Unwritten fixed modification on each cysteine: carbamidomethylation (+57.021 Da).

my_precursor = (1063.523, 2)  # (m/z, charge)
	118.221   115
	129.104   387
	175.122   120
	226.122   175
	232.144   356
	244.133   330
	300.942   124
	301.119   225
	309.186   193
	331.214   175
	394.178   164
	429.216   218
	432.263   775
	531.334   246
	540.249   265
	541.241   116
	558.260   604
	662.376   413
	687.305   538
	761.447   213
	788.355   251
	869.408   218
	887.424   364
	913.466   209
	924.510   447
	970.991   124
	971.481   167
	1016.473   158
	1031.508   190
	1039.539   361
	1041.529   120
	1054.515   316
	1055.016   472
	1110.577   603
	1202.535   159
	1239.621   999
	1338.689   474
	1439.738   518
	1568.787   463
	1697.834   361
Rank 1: ANDKEETVEADYVMVTVGR
Chance of being right: 0.99
Elemental formula: C89H144N24O34S | Calculated mass: 2124.9997 Da | Bonds covered: 16 of 18 | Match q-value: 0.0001 | Residues the ladder does not order: A1-D3
Peak identities: 175.12: y1, 232.14: y2, 331.21: y3, 432.26: y4, 531.33: y5, 662.38: y6, 761.45: y7, 924.51: y8, 1039.54: y9, 1110.58: y10, 1239.62: y11, 1338.69: y12, 1439.74: y13, 1568.79: y14, 1697.83: y15, 913.47: y16^2, 301.12: b3, 429.22: b4, 558.26: b5, 687.31: b6, 788.36: b7, 887.42: b8, 1016.47: b9, 1202.54: b11, 540.25: b5-H2O, 869.41: b8-H2O, 1054.52: prec-H2O^2, 1055.02: prec-NH3^2, 244.13: internal DK

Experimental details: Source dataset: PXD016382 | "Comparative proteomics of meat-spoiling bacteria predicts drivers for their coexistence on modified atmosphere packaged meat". The proteins underwent trypsin digestion. Precursors were fragmented using HCD; instrument: Q Exactive HF-X.